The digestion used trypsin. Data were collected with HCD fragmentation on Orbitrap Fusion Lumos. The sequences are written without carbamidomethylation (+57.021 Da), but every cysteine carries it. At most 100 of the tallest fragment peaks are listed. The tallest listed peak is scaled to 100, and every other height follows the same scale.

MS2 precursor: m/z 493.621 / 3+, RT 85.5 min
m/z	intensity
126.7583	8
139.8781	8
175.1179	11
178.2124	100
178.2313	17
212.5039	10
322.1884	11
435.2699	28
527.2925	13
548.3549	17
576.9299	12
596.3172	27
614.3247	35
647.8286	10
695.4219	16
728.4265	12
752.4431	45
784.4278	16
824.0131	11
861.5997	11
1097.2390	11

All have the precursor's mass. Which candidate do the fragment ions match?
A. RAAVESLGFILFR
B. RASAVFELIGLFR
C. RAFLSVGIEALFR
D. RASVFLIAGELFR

Candidate A. Counting the matched b and y ions gives 9 for A, 3 for B, 3 for C and 3 for D.

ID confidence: firm
Peak identities:
y1: 175.1179
y2: 322.1884
y3: 435.2699
b5: 527.2925
y4: 548.3549
b6-H2O: 596.3172
b6: 614.3247
y5: 695.4219
y6: 752.4431
b8: 784.4278